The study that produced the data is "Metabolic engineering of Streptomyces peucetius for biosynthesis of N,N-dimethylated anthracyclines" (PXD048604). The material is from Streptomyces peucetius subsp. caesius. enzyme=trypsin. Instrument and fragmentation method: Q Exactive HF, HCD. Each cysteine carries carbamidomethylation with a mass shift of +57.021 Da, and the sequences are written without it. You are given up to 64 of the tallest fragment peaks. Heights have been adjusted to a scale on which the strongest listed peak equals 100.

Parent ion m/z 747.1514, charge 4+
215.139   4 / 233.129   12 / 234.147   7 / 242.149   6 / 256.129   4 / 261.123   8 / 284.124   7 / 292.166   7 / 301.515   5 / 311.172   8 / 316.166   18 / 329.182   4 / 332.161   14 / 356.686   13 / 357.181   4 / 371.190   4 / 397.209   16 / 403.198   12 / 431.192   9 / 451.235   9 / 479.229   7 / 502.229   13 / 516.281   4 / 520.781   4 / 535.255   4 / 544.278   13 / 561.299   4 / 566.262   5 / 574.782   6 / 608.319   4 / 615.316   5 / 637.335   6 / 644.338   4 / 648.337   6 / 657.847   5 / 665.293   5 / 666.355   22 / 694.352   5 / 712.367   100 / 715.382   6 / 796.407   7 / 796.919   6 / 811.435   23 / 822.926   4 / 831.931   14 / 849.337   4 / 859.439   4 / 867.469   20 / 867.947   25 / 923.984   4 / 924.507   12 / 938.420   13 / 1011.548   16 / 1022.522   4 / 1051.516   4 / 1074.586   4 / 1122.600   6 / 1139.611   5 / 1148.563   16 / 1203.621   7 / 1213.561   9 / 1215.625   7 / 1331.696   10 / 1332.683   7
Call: YKQDLGKGAIEQPYAAIQSLVPAFYSK (0.99)
Elemental formula: C139H213N33O40; Monoisotopic mass: 2984.5648 Da; Intensity explained: 68%; Cleavages seen: 17 of 26; Residues the ladder does not order: Y1-K2, Q3-D4, G6-I10, P13-Y14, A16-I17, S26-K27
Annotation:
233.129 → int PY-CO
234.147 → y2
242.149 → int IQ
261.123 → int PY
292.166 → b2
311.172 → int IQS-H2O
316.166 → int PAF
329.182 → int IQS
332.161 → int PYA
356.686 → y6^2
371.190 → int IEQ
397.209 → y3
403.198 → b3-NH3
479.229 → int PAFY
516.281 → int PYAAI
535.255 → b4
544.278 → y4
561.299 → y10-H2O^2
566.262 → int PAFYS
615.316 → y5
644.338 → int PYAAIQ
648.337 → b5
657.847 → b12-NH3^2
666.355 → b12^2
694.352 → y6-H2O
712.367 → y6
796.407 → b14^2
811.435 → y7
822.926 → b15-H2O^2
831.931 → b15^2
923.984 → b17^2
924.507 → y8
1011.548 → y9
1022.522 → b19-H2O^2
1074.586 → b10
1122.600 → y10-NH3
1139.611 → y10
1203.621 → b11
1331.696 → b12